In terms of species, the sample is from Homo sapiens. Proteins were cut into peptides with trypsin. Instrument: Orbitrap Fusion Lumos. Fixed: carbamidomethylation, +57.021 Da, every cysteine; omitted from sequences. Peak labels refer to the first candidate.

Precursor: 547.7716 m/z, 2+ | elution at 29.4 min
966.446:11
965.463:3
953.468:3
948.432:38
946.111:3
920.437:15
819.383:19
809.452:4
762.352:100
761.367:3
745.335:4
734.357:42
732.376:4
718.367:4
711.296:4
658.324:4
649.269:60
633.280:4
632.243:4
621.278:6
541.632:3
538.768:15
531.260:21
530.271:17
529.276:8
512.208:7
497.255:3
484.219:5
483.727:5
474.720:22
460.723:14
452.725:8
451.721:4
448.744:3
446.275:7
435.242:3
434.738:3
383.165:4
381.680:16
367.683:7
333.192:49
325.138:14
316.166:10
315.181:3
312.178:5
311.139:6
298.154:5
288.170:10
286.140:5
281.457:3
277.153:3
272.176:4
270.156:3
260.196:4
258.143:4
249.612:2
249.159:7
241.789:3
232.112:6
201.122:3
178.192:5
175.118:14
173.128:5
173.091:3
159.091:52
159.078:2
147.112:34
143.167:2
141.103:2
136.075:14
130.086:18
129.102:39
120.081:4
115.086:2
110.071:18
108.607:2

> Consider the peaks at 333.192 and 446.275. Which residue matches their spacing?
Gap: 113.083 | Match: leucine or isoleucine (L/I) | Residue mass: 113.084

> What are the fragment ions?
Imm-H at 110.071, y1-18 at 129.102, y1-17 at 130.086, y1 at 147.112, Imm-W at 159.091, y2-18 at 315.181, y2-17 at 316.166, b5^2+ at 325.138, y2 at 333.192, b6^2+ at 381.680, b3 at 383.165, y6^2+ at 434.738, y3 at 446.275, b7^2+ at 474.720, b4 at 512.208, precursor-18^2+ at 538.768, b5-17 at 632.243, b5 at 649.269, a6 at 734.357, b6 at 762.352, a7 at 920.437, b7 at 948.432

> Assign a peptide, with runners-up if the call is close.
1. (-17.03)-QDREHLWK (near certain)